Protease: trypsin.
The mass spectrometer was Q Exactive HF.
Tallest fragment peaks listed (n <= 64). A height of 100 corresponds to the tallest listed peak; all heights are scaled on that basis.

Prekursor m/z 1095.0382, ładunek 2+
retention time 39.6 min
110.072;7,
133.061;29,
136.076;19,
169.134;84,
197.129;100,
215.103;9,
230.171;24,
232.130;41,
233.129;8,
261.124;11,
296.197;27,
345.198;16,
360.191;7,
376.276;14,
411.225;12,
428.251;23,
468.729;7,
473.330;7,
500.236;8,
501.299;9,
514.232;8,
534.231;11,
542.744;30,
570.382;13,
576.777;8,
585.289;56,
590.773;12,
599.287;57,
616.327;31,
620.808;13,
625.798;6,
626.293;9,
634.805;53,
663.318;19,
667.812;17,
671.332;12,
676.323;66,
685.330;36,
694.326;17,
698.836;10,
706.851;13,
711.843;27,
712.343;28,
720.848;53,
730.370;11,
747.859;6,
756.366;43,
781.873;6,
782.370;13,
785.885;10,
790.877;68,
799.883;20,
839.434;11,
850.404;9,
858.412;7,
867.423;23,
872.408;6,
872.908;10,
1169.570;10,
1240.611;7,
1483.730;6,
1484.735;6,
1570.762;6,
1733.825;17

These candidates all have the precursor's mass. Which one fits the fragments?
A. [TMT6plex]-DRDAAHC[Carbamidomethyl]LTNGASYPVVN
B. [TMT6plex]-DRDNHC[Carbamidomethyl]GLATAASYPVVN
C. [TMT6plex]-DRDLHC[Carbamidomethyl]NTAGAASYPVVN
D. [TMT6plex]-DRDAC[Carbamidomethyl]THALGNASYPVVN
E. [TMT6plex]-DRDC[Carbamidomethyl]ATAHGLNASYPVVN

Option B: [TMT6plex]-DRDNHC[Carbamidomethyl]GLATAASYPVVN. Per candidate, the matched b and y ions number 9 for A, 13 for B, 10 for C, 9 for D and 9 for E.

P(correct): 0.99
Interpreted peaks: {"110.072": "immonium H", "133.061": "y1", "136.076": "immonium Y", "169.134": "internal-PV-CO", "197.129": "internal-PV", "215.103": "y2-NH3", "230.171": "tag ion", "232.130": "y2", "233.129": "internal-YP-CO", "261.124": "internal-YP", "296.197": "internal-PVV", "345.198": "b1", "360.191": "internal-YPV", "411.225": "y4-NH3", "428.251": "y4", "501.299": "b2", "616.327": "b3", "625.798": "b9-H2O++", "626.293": "b9-NH3++", "634.805": "b9++", "676.323": "b10-H2O++", "685.330": "b10++", "711.843": "b11-H2O++", "712.343": "b11-H2O++ iso1", "720.848": "b11++", "730.370": "b4", "747.859": "b12-NH3++", "756.366": "b12++", "790.877": "b13-H2O++", "799.883": "b13++", "839.434": "a5", "850.404": "b5-NH3", "867.423": "b5", "872.408": "b14-H2O++", "872.908": "b14-NH3++"}